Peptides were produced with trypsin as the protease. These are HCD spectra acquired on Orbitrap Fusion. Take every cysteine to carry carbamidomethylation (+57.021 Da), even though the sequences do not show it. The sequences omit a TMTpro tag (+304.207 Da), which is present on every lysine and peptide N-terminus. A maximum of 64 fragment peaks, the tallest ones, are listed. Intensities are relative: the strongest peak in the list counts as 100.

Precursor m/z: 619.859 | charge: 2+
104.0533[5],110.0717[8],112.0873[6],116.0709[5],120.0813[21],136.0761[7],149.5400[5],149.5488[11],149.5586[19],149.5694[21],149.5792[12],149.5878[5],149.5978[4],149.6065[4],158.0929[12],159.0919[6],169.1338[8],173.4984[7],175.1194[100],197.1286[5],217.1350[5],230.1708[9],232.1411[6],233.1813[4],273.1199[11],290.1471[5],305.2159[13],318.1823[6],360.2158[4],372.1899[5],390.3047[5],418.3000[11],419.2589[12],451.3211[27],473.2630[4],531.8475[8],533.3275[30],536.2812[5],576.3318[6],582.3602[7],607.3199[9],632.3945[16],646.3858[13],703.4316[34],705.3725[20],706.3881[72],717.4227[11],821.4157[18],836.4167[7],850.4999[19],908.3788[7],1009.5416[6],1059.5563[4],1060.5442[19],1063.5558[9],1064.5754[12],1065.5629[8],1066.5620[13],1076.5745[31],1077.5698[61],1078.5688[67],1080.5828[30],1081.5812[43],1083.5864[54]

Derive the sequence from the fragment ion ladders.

The precursor sits at m/z 619.859 with charge 2+, so the neutral mass is 1237.703 Da.

Reading from the C-terminal end, the y series starts at water plus a proton (19.018):
y1 175.1194: +156.1016 = R
y2 290.1471: +115.0277 = D
y4 536.2812: +246.1341 = a gap (could be F + V, in either order)
y5 607.3199: +71.0387 = A
y6 706.3881: +99.0682 = V
y7 821.4157: +115.0276 = D
Remainder from the last y ion to MH+: 417.30 = L/I with the terminal +304.21

b series (read from the N-terminus; start 1.007, a proton):
b1 418.3000: +417.2927 = L/I with the terminal +304.21
b2 533.3275: +115.0275 = D
b3 632.3945: +99.0670 = V
b4 703.4316: +71.0371 = A
b5 850.4999: +147.0683 = F
Whole peptide (MH+, less water) minus the last b ion: 370.20 = a stretch of undetermined residues

Given the precursor mass, the b ion at 850.4999 and the y ion at 290.1471 break bonds that are 99.07 apart: V

The matching sequence is IDVAFVDR, which has a calculated mass of 1237.699 Da. Telling L from I takes more than these masses.

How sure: almost certain
Fragment ions:
- 175.1194: y1
- 706.3881: y6
- 703.4316: b4
- 533.3275: b2
- 120.0813: Imm-F
- 850.4999: b5
- 821.4157: y7
- 632.3945: b3
- 305.2159: cleaved tag
- 158.0929: y1-NH3
- 418.3000: b1
- 273.1199: y2-NH3
- 607.3199: y5
- 112.0873: Imm-R-NH3
- 318.1823: internal VAF
- 390.3047: a1
- 536.2812: y4
- 372.1899: y3-NH3
- 290.1471: y2